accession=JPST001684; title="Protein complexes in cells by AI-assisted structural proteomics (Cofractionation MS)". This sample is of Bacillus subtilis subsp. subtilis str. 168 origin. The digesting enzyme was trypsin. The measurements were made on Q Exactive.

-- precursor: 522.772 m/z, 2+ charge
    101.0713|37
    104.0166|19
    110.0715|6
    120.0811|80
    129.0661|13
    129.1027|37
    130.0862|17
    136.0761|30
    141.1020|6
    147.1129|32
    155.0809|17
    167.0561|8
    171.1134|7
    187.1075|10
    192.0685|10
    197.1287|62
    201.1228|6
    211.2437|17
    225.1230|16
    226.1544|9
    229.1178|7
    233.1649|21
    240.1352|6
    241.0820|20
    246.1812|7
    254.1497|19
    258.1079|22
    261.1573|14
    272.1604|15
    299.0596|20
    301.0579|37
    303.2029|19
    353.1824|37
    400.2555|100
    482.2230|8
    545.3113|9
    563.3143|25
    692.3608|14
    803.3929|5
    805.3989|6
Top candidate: [Gln->pyro-Glu]-QLQEYPGVK (secure, 99%)
Modified residues: cyclisation to pyroglutamate on the N-terminus; Monoisotopic mass: 1043.5288 Da; Neutral mass: 1043.529 Da; Residues the ladder does not order: Q1-L2
Annotated peaks:
    101.0713|37 Q immonium
    104.0166|19 unassigned
    110.0715|6 unassigned
    120.0811|80 unassigned
    129.0661|13 unassigned
    129.1027|37 y1-H2O
    130.0862|17 y1-NH3
    136.0761|30 Y immonium
    141.1020|6 unassigned
    147.1129|32 y1
    155.0809|17 int. PG
    167.0561|8 unassigned
    171.1134|7 unassigned
    187.1075|10 unassigned
    192.0685|10 unassigned
    197.1287|62 a2
    201.1228|6 unassigned
    211.2437|17 unassigned
    225.1230|16 b2
    226.1544|9 unassigned
    229.1178|7 unassigned
    233.1649|21 unassigned
    240.1352|6 unassigned
    241.0820|20 unassigned
    246.1812|7 y2
    254.1497|19 int. PGV
    258.1079|22 int. QE
    261.1573|14 unassigned
    272.1604|15 unassigned
    299.0596|20 unassigned
    301.0579|37 unassigned
    303.2029|19 y3
    353.1824|37 b3
    400.2555|100 y4
    482.2230|8 b4
    545.3113|9 unassigned
    563.3143|25 y5
    692.3608|14 y6
    803.3929|5 y7-NH3
    805.3989|6 unassigned